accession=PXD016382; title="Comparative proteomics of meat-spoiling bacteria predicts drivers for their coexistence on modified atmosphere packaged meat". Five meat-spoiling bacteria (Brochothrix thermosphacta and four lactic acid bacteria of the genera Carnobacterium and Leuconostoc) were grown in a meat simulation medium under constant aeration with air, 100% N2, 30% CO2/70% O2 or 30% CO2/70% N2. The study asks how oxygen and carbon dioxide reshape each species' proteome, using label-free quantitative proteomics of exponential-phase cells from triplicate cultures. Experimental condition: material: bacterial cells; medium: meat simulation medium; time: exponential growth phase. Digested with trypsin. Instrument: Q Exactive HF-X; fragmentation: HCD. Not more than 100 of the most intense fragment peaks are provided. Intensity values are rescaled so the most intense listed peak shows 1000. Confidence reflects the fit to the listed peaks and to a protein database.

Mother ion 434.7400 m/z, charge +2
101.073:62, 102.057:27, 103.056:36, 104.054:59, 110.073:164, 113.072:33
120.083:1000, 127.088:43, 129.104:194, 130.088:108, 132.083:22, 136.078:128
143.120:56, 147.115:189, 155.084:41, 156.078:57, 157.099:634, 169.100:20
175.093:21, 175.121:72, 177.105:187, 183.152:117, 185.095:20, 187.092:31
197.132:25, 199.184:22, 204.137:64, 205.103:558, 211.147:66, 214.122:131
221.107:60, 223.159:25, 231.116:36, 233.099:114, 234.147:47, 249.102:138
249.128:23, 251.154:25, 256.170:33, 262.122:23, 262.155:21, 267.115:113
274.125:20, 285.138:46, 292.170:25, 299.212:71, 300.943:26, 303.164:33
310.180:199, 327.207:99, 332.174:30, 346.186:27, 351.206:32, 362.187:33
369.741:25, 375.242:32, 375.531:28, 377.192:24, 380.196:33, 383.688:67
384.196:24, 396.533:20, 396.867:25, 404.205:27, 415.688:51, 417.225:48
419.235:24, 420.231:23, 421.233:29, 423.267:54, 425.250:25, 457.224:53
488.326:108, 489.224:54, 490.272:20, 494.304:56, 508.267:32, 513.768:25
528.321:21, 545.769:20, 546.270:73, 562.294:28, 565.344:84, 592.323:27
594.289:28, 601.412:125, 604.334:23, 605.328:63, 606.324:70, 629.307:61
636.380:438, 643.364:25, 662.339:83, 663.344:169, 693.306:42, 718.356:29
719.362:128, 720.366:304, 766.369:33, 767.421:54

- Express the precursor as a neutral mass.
  The calculation (m/z − 1.00728) × 2 returns 867.465 Da.

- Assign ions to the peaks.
  y1	147.115
y2	310.180
y3	423.267
y4	494.304
y5	565.344
y6	636.380
y7	767.421
b2	233.099
y1-18	129.104
y1-17	130.088
y2-18	292.170
a2	205.103
internal AAA	214.122
internal AAL	256.170
internal MAA	274.125
internal AAAL	327.207
internal AALY	419.235
Imm-M	104.054
Imm-Y	136.078

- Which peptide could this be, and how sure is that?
  TMAAALYK (0.99)

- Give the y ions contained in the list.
  y1, y2, y3, y4, y5, y6 and y7.

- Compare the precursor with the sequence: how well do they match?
  Against the calculated m/z of 434.7335, the error is +15.0 ppm.